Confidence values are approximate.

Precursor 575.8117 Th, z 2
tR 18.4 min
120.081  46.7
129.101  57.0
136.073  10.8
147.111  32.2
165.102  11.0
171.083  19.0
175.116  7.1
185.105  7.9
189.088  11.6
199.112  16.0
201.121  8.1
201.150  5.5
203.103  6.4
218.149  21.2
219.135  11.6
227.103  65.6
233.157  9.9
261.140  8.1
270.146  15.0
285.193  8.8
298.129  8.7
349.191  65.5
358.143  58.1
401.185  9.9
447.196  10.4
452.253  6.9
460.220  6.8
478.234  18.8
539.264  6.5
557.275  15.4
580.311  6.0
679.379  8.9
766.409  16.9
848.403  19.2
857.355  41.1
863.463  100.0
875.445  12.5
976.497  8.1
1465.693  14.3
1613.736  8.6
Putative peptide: STVPSVQTFGK, 0.99
Modified residues: none
Elemental formula: C51H83N13O17
Precursor mass error: +5.1 ppm
Share of listed intensity explained: 37%
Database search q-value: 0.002
Order not shown by the fragments: S1-T2, T8-G10
Peak identities: 120.081 (imm F), 129.101 (y_1-H2O), 147.111 (y_1), 189.088 (b_2), 270.146 (b_3-H2O), 452.253 (y_4), 580.311 (y_5), 679.379 (y_6), 766.409 (y_7), 863.463 (y_8)

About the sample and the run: Cleaved with trypsin.